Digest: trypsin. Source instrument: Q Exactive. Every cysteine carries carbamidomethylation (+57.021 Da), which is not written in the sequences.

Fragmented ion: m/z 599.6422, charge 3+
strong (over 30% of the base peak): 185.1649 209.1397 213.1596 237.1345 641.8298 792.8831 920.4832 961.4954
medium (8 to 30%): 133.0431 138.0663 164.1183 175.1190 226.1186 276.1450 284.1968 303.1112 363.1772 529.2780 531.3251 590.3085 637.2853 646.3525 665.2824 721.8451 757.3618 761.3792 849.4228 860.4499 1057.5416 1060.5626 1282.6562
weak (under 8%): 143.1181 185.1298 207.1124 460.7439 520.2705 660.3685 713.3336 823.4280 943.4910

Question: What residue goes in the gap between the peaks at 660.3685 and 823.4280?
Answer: The gap amounts to 163.0595; the matching residue is tyrosine (Y) at residue mass 163.0633.

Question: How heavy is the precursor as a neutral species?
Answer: The neutral mass is 1795.905 Da, from (m/z − 1.00728) × 3.

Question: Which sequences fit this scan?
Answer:
1. VLAACPQHPYATELAR [almost certain, 99%]

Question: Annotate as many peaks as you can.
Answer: 175.1190 is y1 +R | 660.3685 is y6 | 823.4280 is y7 +Y | 920.4832 is y8 +P | 460.7439 is y8^2 | 1057.5416 is y9 +H | 529.2780 is y9^2 | 1282.6562 is y11 +PQ | 641.8298 is y11^2 | 721.8451 is y12^2 +C | 757.3618 is y13^2 +A | 792.8831 is y14^2 +A | 849.4228 is y15^2 +L | 213.1596 is b2 +VL | 284.1968 is b3 +A | 520.2705 is y9-H2O^2 | 713.3336 is y12-NH3^2 | 185.1649 is a2 | 185.1298 is internal LA | 226.1186 is internal PQ | 303.1112 is internal AAC | 363.1772 is internal PQH | 133.0431 is imm. C(cam)

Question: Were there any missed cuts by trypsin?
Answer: There are none.

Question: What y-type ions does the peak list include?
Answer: y1, y6, y7, y8, y9, y11, y12, y13, y14 and y15.